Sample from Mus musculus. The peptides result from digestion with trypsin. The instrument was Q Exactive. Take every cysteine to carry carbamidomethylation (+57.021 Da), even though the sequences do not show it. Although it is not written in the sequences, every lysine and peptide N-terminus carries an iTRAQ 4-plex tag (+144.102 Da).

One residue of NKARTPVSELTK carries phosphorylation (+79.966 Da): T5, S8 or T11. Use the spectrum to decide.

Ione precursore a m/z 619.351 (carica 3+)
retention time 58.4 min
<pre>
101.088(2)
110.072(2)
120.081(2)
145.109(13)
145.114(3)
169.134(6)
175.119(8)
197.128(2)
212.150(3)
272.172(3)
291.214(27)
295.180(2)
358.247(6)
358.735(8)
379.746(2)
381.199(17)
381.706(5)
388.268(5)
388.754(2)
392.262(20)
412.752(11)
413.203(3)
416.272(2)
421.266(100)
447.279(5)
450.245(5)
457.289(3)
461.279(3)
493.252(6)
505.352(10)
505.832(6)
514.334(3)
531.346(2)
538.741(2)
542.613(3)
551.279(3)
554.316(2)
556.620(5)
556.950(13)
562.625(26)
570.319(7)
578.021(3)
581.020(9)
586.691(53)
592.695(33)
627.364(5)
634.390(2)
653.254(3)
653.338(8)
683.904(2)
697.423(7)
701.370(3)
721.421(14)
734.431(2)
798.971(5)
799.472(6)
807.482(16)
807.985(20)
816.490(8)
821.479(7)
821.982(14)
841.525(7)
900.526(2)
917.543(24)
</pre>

Position of the modification: T5. Written out: NKART(+79.97)PVSELTK. The site that agrees with y5 at 721.421 and y7 at 917.543 is T5 and not S8. The fragment evidence, y2 at 392.262, y5 at 721.421 and y7 at 917.543, agrees with T5 but not with T11.

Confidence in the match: 99%
Identified fragments: 421.266 (b5-H3PO4^2), 586.691 (precursor-H3PO4^3), 291.214 (y1), 917.543 (y7), 392.262 (y2), 721.421 (y5), 145.109 (tag ion), 505.352 (y3), 841.525 (b5-H3PO4), 169.134 (internal-PV-CO), 627.364 (b9-H3PO4^2), 413.203 (internal-PVSE), 531.346 (b2), 379.746 (b4^2), 683.904 (b10-H3PO4^2), 197.128 (internal-PV), 634.390 (y4), 734.431 (b11-H3PO4^2)